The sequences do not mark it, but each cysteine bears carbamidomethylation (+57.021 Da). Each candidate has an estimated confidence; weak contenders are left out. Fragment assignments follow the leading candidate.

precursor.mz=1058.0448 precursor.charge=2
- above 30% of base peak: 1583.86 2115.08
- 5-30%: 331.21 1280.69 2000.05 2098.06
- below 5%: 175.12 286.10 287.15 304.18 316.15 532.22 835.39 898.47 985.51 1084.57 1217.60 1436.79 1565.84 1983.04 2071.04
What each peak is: 175.12 is y1; 286.10 is b3-H2O; 304.18 is internal FR; 316.15 is internal SLD; 331.21 is y3; 532.22 is b5; 835.39 is b7; 898.47 is y9; 985.51 is y10; 1084.57 is y11; 1217.60 is b11; 1280.69 is y13; 1436.79 is y14; 1565.84 is y15-H2O; 1583.86 is y15; 1983.04 is y19-NH3; 2000.05 is y19; 2115.08 is precursor
Candidate peptides:
1) DTSLDFRPVVSPANGVEGVR (90%)
Mods: none
Matched intensity: 93%
Bonds covered: 9 of 19
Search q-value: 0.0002

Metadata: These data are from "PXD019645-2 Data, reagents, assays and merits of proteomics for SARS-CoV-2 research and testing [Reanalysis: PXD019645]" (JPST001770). Proteolysis: trypsin. Data were collected on Orbitrap Fusion Lumos.